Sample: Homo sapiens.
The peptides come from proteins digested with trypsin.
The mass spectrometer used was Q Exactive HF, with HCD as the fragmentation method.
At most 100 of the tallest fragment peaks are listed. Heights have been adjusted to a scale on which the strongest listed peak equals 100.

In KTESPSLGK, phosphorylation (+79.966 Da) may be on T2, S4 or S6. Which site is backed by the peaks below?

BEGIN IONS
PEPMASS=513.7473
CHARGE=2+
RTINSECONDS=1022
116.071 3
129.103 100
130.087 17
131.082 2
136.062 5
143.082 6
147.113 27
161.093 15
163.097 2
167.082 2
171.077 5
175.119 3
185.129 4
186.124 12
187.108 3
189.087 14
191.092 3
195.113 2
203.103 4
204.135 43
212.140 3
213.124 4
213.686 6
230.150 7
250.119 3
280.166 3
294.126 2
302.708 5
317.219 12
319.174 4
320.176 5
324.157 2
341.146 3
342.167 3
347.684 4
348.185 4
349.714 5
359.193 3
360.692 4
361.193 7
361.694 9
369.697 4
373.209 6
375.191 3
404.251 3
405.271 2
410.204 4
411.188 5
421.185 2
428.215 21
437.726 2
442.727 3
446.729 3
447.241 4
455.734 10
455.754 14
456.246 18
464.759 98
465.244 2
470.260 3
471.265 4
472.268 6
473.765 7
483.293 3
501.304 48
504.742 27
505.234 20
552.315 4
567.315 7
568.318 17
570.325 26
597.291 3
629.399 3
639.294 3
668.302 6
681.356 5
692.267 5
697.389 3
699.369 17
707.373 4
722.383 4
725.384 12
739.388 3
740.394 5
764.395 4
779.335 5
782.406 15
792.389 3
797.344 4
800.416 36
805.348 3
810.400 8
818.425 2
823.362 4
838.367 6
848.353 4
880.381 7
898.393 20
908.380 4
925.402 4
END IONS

A fit to b2 at 230.150, y6 at 668.302 and y7 at 797.344 is obtained with S4 and not with T2. Checked against y4 at 404.251 and y5 at 501.304: S4 fits, no fit for S6. The peptide is KTES[Phospho]PSLGK; the site is S4.

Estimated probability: 0.99
Fragment ions: y1-H2O = 129.103, y1-NH3 = 130.087, y1 = 147.113, y2-H2O = 186.124, y2-NH3 = 187.108, y2 = 204.135, b2-H2O = 212.140, b2-NH3 = 213.124, b2 = 230.150, y3 = 317.219, b3-NH3 = 342.167, b3 = 359.193, y4 = 404.251, b4-H3PO4 = 428.215, precursor-H3PO4^2+ = 464.759, y5-H2O = 483.293, y5 = 501.304, precursor-H2O^2+ = 504.742, precursor-NH3^2+ = 505.234, y6-H3PO4 = 570.325, y6 = 668.302, b6-H2O = 692.267, y7-H3PO4 = 699.369, b7-H3PO4 = 725.384, y7-H2O = 779.335, b8-H3PO4 = 782.406, y7 = 797.344, y8-H3PO4 = 800.416, b7-H2O = 805.348, b7 = 823.362, b8 = 880.381, y8 = 898.393